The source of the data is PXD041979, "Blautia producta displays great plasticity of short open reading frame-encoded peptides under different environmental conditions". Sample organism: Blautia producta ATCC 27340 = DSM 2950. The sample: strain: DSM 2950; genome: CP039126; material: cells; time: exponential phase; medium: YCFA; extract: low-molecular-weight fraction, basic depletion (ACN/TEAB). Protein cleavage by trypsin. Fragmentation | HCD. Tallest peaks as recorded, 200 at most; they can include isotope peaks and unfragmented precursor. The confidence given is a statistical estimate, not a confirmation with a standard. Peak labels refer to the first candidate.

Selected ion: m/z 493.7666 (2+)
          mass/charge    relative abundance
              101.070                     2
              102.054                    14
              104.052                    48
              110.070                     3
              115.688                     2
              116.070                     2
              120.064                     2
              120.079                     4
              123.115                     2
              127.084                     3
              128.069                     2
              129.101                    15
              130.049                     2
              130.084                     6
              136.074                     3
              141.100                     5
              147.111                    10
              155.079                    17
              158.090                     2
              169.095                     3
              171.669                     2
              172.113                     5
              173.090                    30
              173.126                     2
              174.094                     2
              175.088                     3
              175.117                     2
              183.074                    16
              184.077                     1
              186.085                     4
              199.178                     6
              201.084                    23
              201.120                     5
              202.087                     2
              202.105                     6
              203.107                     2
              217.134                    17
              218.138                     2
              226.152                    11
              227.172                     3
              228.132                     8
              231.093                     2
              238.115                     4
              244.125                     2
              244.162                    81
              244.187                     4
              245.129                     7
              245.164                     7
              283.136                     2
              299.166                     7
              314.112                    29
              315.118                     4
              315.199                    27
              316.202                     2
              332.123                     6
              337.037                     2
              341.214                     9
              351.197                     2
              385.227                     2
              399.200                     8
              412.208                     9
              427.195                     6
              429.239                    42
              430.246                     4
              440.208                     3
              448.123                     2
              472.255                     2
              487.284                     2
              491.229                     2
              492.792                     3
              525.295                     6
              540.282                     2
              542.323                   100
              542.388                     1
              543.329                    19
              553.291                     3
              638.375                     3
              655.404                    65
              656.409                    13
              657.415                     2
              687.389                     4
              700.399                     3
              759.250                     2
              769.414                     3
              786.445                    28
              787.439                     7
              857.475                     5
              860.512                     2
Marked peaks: 102.054 -> a1, 104.052 -> Imm-M, 129.101 -> y1-H2O, 130.084 -> y1-NH3, 141.100 -> internal AP-CO, 147.111 -> y1, 158.090 -> internal NA-CO, 169.095 -> internal AP, 173.090 -> a2, 174.094 -> a2 isotope, 183.074 -> b2-H2O, 184.077 -> b2-H2O isotope, 186.085 -> internal NA, 199.178 -> internal LL-CO, 201.084 -> b2, 202.087 -> b2 isotope, 217.134 -> internal ML-CO, 218.138 -> internal ML-CO isotope, 226.152 -> y2-H2O, 227.172 -> internal LL, 228.132 -> internal LN, 244.162 -> y2, 245.129 -> internal ML, 245.164 -> y2 isotope, 283.136 -> internal NAP, 299.166 -> internal LNA, 314.112 -> b3-H2O, 315.118 -> b3-H2O isotope, 315.199 -> y3, 316.202 -> y3 isotope, 332.123 -> b3, 341.214 -> internal LLN, 427.195 -> b4-H2O, 429.239 -> y4, 430.246 -> y4 isotope, 472.255 -> internal MLLN, 525.295 -> y5-NH3, 540.282 -> b5-H2O, 542.323 -> y5, 543.329 -> y5 isotope, 638.375 -> y6-NH3, 655.404 -> y6, 656.409 -> y6 isotope, 657.415 -> y6 2nd isotope, 769.414 -> y7-NH3, 786.445 -> y7, 857.475 -> y8
Leading candidate: EAMLLNAPK
How sure: strong
Molecular formula: C43H75N11O13S | Monoisotopic mass: 985.5267 Da | Intensity explained: 84% | Backbone bonds with an ion: 8 of 8 | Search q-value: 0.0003 | From protein: Aspartyl/glutamyl-tRNA(Asn/Gln) amidotransferase subunit C (gatC, A0ABX6J8X1) | Location: 77-85 | Protein's organism: Blautia producta | Measured neutral mass: 985.519 Da | Order taken from the database: none